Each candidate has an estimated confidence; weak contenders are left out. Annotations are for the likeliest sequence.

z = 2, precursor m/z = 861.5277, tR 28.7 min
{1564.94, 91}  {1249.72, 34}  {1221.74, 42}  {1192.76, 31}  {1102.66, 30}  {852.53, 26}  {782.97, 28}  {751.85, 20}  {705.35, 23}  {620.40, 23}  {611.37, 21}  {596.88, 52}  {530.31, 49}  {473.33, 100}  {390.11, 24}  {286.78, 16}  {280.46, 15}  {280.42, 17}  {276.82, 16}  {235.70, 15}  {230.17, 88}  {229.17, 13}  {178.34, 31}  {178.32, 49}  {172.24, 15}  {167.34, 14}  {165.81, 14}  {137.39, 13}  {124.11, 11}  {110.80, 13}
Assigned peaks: 473.33 -> y2+ +PK[+229.1629] | 620.40 -> y3+ +F | 1192.76 -> y6+ +K[+229.1629]TN | 596.88 -> y6++ | 530.31 -> b3+ +K[+229.1629]GD | 1102.66 -> b6+ +K[+229.1629]TN | 1249.72 -> b7+ +F | 1221.74 -> a7+ | 852.53 -> precursor-H2O++ | 230.17 -> intact tag
Best match: K[+229.1629]GDK[+229.1629]TNFPK[+229.1629]
Estimated probability: 15%
Close rivals: [+229.1629]-KGDK[+229.1629]TNFPK[+229.1629] (10%)
The peaks do not settle the modification site.

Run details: The analysed material came from Homo sapiens. Experimental condition: material: cultured cells. Proteolysis was carried out with trypsin. Instrument and fragmentation method: Orbitrap Fusion Lumos, HCD.